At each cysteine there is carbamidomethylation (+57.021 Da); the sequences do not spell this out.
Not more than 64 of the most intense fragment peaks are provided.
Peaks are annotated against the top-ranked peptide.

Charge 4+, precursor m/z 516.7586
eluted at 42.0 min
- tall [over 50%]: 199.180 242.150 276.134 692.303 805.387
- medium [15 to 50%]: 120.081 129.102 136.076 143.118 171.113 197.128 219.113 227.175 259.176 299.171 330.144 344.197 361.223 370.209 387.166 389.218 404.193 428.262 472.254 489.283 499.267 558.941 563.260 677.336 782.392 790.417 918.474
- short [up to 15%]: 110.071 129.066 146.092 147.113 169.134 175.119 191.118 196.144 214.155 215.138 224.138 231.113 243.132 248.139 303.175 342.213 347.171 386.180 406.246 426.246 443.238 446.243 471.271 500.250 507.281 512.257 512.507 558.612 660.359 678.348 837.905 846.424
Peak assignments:
175.119  y1+
660.359  y10++
782.392  y12++
846.424  y13++
242.150  b2+
918.474  y7-NH3+
837.905  y13-NH3++
224.138  b2-H2O+
214.155  a2+
512.257  parent-H2O++++
512.507  parent-NH3++++
120.081  imm F
First choice: QLMQDELDRKEEQVFR (prob. 90%)
Modified residues: none; Elemental formula: C87H142N26O30S; Monoisotopic mass: 2063.0106 Da; Bond coverage: 5 of 15; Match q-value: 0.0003; Source protein: Unconventional myosin-Va (Myo5a, Q99104); Taxon: Mus musculus; Neutral mass: 2063.005 Da; Residues whose order the peaks leave open: Q1-L2, D5-E6, L7-F15

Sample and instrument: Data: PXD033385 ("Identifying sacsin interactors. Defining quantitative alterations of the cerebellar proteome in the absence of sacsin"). Organisms in this study: Homo sapiens and Mus musculus. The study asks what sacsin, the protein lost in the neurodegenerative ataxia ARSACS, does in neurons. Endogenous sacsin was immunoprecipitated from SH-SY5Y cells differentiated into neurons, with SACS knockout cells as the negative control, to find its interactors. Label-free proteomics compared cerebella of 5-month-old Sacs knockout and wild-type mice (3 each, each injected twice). Recorded for this sample: strain: C57BL/6; material: cerebellum; genotype: wild type; extract: whole tissue lysate (8 M urea); method: Orbitrap Exploris 480. Digestion: trypsin. Fragmentation was done with HCD.